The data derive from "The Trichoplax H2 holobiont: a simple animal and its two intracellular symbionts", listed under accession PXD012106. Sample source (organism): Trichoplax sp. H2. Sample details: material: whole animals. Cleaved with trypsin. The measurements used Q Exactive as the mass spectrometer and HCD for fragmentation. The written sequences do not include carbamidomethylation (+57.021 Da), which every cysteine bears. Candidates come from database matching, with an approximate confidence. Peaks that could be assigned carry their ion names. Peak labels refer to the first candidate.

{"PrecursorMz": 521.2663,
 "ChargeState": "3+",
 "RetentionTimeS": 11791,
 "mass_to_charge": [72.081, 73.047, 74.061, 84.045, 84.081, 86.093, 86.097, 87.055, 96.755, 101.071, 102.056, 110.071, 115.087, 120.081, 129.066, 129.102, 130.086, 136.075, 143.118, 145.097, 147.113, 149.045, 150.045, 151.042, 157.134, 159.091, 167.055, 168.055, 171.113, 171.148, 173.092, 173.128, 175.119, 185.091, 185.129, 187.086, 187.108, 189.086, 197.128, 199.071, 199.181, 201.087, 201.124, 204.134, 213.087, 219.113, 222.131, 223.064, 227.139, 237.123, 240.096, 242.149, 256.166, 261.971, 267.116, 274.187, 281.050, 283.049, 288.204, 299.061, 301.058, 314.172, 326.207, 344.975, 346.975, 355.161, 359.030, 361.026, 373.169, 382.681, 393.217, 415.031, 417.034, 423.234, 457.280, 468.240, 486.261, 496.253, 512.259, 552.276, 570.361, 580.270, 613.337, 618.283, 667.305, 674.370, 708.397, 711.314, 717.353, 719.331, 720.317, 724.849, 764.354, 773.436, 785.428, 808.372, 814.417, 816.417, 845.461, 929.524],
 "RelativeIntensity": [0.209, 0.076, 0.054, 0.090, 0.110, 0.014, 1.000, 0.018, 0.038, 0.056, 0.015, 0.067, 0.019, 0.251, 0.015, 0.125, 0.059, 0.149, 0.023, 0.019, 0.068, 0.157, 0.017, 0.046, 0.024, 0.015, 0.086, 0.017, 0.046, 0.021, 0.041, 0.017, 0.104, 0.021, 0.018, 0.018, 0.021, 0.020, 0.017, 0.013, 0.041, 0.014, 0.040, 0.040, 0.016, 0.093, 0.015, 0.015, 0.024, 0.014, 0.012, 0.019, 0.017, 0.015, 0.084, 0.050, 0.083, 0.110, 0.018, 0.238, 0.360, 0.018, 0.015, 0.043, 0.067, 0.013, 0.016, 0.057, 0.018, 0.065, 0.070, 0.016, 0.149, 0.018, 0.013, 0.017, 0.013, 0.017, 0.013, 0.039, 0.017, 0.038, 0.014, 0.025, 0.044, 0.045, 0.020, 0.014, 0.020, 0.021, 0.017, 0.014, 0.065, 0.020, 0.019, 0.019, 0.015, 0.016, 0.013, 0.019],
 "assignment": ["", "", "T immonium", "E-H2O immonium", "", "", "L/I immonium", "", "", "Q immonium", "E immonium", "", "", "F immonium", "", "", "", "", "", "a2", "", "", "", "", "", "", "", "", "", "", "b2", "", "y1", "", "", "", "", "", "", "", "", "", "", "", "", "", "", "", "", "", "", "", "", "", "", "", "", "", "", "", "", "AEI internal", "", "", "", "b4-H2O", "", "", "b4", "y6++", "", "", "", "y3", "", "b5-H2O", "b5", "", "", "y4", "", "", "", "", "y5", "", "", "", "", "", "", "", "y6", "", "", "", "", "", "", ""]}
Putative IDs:
1. ATAEILQAPDETFR, almost certain
Modifications: none
Molecular formula: C68H108N18O24
Precursor error: -0.8 ppm
Share of listed intensity explained: 34%
From protein: L-threonine 3-dehydrogenase, mitochondrial (TRIADDRAFT_24631, B3RV82)
Location: 198-211
Stretches of unproven order: A1-T2, A3-E4, L6-A8, T12-F13